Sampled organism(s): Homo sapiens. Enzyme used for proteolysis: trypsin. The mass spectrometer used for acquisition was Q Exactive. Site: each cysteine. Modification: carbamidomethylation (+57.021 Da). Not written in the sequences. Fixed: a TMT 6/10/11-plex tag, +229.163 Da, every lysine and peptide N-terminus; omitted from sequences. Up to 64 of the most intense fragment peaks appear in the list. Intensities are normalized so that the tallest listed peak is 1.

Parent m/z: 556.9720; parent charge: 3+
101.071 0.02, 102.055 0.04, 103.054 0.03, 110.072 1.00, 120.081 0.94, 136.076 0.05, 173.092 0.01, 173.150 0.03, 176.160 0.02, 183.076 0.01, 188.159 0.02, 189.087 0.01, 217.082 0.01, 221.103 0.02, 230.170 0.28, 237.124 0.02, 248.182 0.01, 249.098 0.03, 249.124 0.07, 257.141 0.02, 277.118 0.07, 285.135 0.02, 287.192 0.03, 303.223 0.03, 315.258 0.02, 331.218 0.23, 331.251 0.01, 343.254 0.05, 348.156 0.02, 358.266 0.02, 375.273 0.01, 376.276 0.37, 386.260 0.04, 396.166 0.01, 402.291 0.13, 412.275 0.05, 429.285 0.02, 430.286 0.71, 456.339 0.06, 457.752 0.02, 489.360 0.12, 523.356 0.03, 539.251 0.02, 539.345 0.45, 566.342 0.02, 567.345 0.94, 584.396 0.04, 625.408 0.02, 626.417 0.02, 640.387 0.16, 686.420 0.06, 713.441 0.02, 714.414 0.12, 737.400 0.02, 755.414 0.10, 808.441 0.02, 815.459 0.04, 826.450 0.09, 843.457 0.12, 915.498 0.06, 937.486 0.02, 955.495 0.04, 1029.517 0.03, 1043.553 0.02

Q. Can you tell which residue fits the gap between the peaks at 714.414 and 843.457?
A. A difference of 129.043 is observed; it matches glutamate (E), residue mass 129.043.

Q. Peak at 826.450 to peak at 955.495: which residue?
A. The gap equals 129.045 and corresponds to glutamate (E), which has a residue mass of 129.043.

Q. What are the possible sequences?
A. TVHFEADTYK - confident

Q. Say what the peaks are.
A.
| m/z | ion |
|---|---|
| 102.06 | imm(E) |
| 110.07 | imm(H) |
| 120.08 | imm(F) |
| 136.08 | imm(Y) |
| 189.09 | int. DT-CO |
| 217.08 | int. DT |
| 230.17 | intact tag |
| 249.12 | int. FE-CO |
| 257.14 | int. HF-CO |
| 277.12 | int. FE |
| 285.14 | int. HF |
| 303.22 | a1 |
| 331.22 | b1 |
| 348.16 | int. FEA |
| 358.27 | y1-H2O |
| 376.28 | y1 |
| 402.29 | a2 |
| 412.28 | b2-H2O |
| 430.29 | b2 |
| 457.75 | b6²⁺ |
| 539.35 | y2 |
| 567.35 | b3 |
| 640.39 | y3 |
| 686.42 | a4 |
| 714.41 | b4 |
| 737.40 | y4-H2O |
| 755.41 | y4 |
| 808.44 | y5-H2O |
| 815.46 | a5 |
| 826.45 | y5 |
| 843.46 | b5 |
| 937.49 | y6-H2O |
| 955.50 | y6 |
| 1029.52 | b7 |